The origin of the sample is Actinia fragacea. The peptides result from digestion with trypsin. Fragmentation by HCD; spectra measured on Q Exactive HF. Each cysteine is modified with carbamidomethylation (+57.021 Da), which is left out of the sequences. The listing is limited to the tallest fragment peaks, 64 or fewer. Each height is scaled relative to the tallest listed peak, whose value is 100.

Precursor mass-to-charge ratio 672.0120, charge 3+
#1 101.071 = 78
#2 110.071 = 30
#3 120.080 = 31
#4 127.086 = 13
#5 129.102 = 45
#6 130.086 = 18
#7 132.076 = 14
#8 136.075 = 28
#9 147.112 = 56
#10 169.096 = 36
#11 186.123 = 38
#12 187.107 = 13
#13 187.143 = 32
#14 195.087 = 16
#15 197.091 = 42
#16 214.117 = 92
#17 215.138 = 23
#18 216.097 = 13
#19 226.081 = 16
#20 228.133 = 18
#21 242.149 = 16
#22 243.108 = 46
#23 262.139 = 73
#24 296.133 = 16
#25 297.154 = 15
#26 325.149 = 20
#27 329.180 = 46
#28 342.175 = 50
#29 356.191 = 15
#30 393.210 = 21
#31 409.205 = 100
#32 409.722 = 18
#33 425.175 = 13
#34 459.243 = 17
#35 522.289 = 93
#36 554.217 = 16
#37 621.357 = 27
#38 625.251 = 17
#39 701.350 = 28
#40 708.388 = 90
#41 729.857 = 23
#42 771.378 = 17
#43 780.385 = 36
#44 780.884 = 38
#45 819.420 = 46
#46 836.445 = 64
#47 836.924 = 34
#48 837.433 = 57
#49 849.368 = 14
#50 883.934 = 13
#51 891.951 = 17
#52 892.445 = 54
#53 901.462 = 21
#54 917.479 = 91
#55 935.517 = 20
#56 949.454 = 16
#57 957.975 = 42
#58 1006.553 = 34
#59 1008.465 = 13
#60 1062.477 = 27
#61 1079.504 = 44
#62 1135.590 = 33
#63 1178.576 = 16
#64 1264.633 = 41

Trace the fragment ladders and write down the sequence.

A precursor at m/z 672.0120 with charge 3+ means a neutral mass of 2013.014 Da.

y series read C-terminus first; origin at water plus a proton (19.018):
y1 147.112: +128.094 = K
y2 262.139: +115.027 = D
y3 409.205: +147.066 = F
y4 522.289: +113.084 = L/I
y5 621.357: +99.068 = V
y6 708.388: +87.031 = S
y7 836.445: +128.057 = Q
y8 935.517: +99.072 = V
y9 1006.553: +71.036 = A
y10 1135.590: +129.037 = E
y11 1264.633: +129.043 = E
From the last y ion up to MH+: 749.39 = residues left unassigned

Reading from the N-terminal end, the b series starts at a proton (1.007):
b2 214.117: +213.110 = tentatively G + R, or N + V, order unknown
b3 342.175: +128.058 = Q
b 1008.465: +666.290 = residues left unassigned
b 1079.504: +71.039 = A
b 1178.576: +99.072 = V

Across the two ladders, b 342.175 to the complement of y 1264.633: 408.22 = residues left unassigned

Putting the steps together: [213.110 Da]Q[408.22 Da]EEAVQSVLFDK. This is not a full sequence. Mass does not tell L from I, so L stands for either.

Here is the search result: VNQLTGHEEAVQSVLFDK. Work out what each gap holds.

- VN: calculated 213.111, observed 213.110
- LTGH: calculated 408.212, observed 408.22
Calculated mass 2013.017 Da; observed 2013.014 Da.

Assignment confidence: 0.99
Identified fragments: 101.071 = Imm-Q, 110.071 = Imm-H, 120.080 = Imm-F, 129.102 = y1-H2O, 130.086 = y1-NH3, 147.112 = y1, 169.096 = SV-H2O internal, 186.123 = a2, 187.107 = SV internal, 187.143 = LT-CO internal, 195.087 = GH internal, 197.091 = b2-NH3, 214.117 = b2, 215.138 = LT internal, 216.097 = QS internal, 228.133 = VQ internal, 242.149 = QL internal, 243.108 = NQ internal, 262.139 = y2, 296.133 = TGH internal, 325.149 = b3-NH3, 342.175 = b3, 356.191 = NQL internal, 409.205 = y3, 409.722 = y7-H2O++, 425.175 = TGHE internal, 522.289 = y4, 621.357 = y5, 701.350 = y12++, 708.388 = y6, 729.857 = y13++, 771.378 = y14-H2O++, 780.385 = y14++, 780.884 = y14++ isotope, 819.420 = y7-NH3, 836.445 = y7, 836.924 = y15++, 837.433 = y15++ isotope, 891.951 = y16-H2O++, 892.445 = y16-NH3++, 935.517 = y8, 949.454 = y17-NH3++, 957.975 = y17++, 1006.553 = y9, 1008.465 = b9, 1062.477 = b10-NH3, 1079.504 = b10, 1135.590 = y10, 1178.576 = b11, 1264.633 = y11